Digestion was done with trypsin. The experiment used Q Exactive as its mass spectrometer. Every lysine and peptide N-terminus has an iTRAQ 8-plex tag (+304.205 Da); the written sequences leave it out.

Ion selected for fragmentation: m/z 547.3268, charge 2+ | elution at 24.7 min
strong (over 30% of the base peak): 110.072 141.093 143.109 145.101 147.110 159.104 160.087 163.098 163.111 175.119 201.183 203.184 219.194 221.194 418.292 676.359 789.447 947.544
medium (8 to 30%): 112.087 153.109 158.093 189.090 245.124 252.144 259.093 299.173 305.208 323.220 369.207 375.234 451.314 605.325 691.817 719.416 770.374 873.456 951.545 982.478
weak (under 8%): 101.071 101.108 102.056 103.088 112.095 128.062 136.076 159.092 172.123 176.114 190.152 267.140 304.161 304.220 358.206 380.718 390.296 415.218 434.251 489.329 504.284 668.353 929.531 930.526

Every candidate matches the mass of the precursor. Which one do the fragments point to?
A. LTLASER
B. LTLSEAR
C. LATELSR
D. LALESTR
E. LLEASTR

LATELSR, labeled C. In terms of matched b and y ions, the counts are 4 for A, 3 for B, 8 for C, 5 for D and 3 for E.

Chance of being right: 98%
Labelled peaks: Imm-E 102.056; Imm-R-NH3 112.087; y1-NH3+ 158.093; y1+ 175.119; y2-NH3+ 245.124; y3-NH3+ 358.206; y3+ 375.234; a1+ 390.296; b1+ 418.292; b2+ 489.329; y4+ 504.284; y5+ 605.325; y6+ 676.359; b4+ 719.416